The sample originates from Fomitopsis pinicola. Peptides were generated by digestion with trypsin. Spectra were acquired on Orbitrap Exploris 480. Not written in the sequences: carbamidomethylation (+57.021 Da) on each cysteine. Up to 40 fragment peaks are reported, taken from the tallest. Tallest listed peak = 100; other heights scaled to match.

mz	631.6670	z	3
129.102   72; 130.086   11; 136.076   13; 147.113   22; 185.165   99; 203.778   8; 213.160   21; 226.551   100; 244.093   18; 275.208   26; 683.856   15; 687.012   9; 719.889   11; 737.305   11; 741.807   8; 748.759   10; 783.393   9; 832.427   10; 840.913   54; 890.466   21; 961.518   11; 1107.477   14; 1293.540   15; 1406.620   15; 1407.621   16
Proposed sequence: LVDQAYQDRTEWIKK, 90%
Modified residues: none | Formula: C85H133N23O26 | Precursor error: -0.0 ppm | Intensity explained: 62% | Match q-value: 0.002
Annotated peaks:
129.102	y1-H2O
130.086	y1-NH3
136.076	Imm-Y
147.113	y1
185.165	a2
213.160	b2
244.093	internal DQ
275.208	y2
683.856	y10 2+
783.393	y12 2+
840.913	y13 2+
890.466	y14 2+